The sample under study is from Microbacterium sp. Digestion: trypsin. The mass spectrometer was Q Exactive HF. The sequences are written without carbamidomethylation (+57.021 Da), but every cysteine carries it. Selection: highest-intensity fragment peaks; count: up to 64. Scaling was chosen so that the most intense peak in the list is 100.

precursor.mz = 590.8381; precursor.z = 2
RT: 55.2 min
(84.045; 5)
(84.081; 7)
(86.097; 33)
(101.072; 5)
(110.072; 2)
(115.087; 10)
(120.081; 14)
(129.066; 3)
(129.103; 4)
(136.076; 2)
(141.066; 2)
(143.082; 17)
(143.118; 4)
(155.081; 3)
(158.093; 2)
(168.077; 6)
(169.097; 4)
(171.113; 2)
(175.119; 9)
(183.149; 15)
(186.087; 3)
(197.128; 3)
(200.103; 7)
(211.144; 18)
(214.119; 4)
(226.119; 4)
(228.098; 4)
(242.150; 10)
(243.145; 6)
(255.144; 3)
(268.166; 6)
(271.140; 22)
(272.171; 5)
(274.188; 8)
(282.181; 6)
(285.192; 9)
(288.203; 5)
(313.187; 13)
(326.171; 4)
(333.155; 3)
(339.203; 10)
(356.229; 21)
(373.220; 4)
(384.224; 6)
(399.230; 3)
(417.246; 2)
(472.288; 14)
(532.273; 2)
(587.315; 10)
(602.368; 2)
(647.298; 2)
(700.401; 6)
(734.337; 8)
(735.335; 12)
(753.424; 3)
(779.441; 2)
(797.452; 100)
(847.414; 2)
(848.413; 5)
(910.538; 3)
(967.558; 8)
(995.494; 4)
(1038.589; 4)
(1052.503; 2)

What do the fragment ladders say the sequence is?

The precursor at m/z 590.8381 with charge 2+ has a neutral mass of 1179.662 Da.

The y series is read from the C-terminus and starts from water plus a proton (19.018):
y1 175.119: +156.101 = R
y2 272.171: +97.052 = P
y3 373.220: +101.049 = T
y4 472.288: +99.068 = V
y5 587.315: +115.027 = D
y6 700.401: +113.086 = L/I
y7 797.452: +97.051 = P
y8 910.538: +113.086 = L/I
y9 967.558: +57.020 = G
y10 1038.589: +71.031 = A
From the final y ion to the full peptide (MH+): 142.08 = tentatively A + A

b-ion series, N-terminus onward, starting at 1.007 (a proton):
b2 143.082: +142.075 = tentatively A + A
b3 214.119: +71.037 = A
b4 271.140: +57.021 = G
b5 384.224: +113.084 = L/I

From these steps alone: <gap 142.075>AGLPLDVTPR. L stands for leucine or isoleucine, which have the same mass.

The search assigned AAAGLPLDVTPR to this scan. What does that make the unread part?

- AA: calculated 142.074, observed 142.075
The peptide's calculated mass is 1179.661 Da.

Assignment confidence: 0.99
Explained peaks: 86.097: imm. L/I | 101.072: AG-CO internal | 115.087: a2+ | 129.066: AG internal | 143.082: b2+ | 143.118: GL-CO internal | 158.093: y1-NH3+ | 171.113: GL internal | 175.119: y1+ | 183.149: LP-CO internal | 200.103: AAG internal | 211.144: LP internal | 214.119: b3+ | 242.150: AGL internal | 243.145: a4+ | 255.144: y2-NH3+ | 268.166: GLP internal | 271.140: b4+ | 272.171: y2+ | 313.187: AAGL internal | 326.171: PLD internal | 339.203: AGLP internal | 356.229: a5+ | 373.220: y3+ | 384.224: b5+ | 399.230: y7++ | 472.288: y4+ | 587.315: y5+ | 700.401: y6+ | 779.441: y7-H2O+ | 797.452: y7+ | 910.538: y8+ | 967.558: y9+ | 1038.589: y10+
Probably mixed in: QGFLSDDELR (2+), giving 186.087: b2+ | 288.203: y2+ | 333.155: b3+ | 417.246: y3+ | 532.273: y4+ | 647.298: y5+ | 734.337: y6+ | 847.414: y7+